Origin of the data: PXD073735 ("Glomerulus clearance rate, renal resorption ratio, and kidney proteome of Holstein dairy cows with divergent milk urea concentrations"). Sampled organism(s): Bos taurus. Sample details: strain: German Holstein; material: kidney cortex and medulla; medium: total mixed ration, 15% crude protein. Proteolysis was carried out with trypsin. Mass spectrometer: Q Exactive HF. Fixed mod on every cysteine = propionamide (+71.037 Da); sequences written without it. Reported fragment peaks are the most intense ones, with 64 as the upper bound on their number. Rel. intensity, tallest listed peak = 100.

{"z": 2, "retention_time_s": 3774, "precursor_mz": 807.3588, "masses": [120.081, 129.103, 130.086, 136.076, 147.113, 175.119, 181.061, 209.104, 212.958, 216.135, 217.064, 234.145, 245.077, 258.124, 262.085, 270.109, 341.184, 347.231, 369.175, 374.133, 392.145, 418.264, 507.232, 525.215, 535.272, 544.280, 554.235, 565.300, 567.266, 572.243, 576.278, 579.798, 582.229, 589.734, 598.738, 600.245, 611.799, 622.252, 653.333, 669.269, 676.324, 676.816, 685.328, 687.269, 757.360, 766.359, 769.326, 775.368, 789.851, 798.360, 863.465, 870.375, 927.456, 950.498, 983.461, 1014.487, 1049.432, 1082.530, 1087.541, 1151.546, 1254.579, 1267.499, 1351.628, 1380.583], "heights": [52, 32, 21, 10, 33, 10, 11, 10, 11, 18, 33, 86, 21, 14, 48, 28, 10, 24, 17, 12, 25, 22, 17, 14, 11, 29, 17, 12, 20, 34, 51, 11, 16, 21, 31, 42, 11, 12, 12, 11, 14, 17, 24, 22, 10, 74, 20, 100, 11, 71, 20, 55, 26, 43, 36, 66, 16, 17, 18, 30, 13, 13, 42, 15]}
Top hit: EDFAHSSFQM(ox)ALSK [0.90]
Molecular formula: C70H104N18O24S
Monoisotopic mass: 1612.7192 Da
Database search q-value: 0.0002
Source protein: Isocitrate dehydrogenase [NADP] cytoplasmic (IDH1, Q9XSG3)
Protein positions: 190-203
Specificity: one end was not made by the enzyme
Fragment matches: F immonium 120.081; y1-H2O 129.103; y1-NH3 130.086; y1 147.113; internal-AH 209.104; y2-H2O 216.135; y2 234.145; b2 245.077; y3 347.231; b3-H2O 374.133; b3 392.145; y4 418.264; b9^2+ 525.215; y10-CH4SO^2+ 544.280; y5 565.300; y10-H2O^2+ 567.266; a5 572.243; y10^2+ 576.278; y11-CH4SO^2+ 579.798; b5-H2O 582.229; b10-H2O^2+ 589.734; b10^2+ 598.738; b5 600.245; y11^2+ 611.799; y12-CH4SO^2+ 653.333; b6-H2O 669.269; y6-NH3 676.324; y12-NH3^2+ 676.816; y12^2+ 685.328; b6 687.269; parent-CH4SO^2+ 775.368; parent-H2O^2+ 798.360; y8-CH4SO 863.465; y8 927.456; y9-CH4SO 950.498; y9 1014.487; b9 1049.432; y10 1151.546; b11 1267.499; y12-H2O 1351.628; b12 1380.583